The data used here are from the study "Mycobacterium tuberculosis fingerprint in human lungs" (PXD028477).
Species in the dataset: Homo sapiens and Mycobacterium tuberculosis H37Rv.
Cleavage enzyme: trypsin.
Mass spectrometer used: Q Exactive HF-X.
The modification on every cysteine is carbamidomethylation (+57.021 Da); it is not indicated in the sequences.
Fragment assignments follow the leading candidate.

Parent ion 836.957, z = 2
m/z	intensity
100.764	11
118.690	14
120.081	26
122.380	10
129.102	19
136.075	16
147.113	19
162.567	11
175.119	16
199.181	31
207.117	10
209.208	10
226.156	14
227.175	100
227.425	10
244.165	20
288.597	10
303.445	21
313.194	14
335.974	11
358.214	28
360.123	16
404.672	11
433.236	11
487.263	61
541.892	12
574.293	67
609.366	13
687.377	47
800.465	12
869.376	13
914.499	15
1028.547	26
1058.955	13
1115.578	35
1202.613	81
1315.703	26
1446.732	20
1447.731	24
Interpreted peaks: y1+ (175.119) | a2+ (199.181) | b2+ (227.175) | b3+ (358.214) | y5+ (487.263) | y6+ (574.293) | y7+ (687.377) | y8+ (800.465) | y9+ (914.499) | y10+ (1028.547) | y11+ (1115.578) | y12+ (1202.613) | y13+ (1315.703) | y14+ (1446.732) | y14+ isotope (1447.731)
Candidate sequences:
1. ILMLSSNNILSPASGR (99%)
Mods: none; Formula: C71H125N21O23S; Explained intensity: 64%; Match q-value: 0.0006; Source protein: DNA-directed RNA polymerase subunit beta' (rpoC, P9WGY7); Location: 557-572; Taxon: Mycobacterium tuberculosis; Precursor neutral mass: 1671.899 Da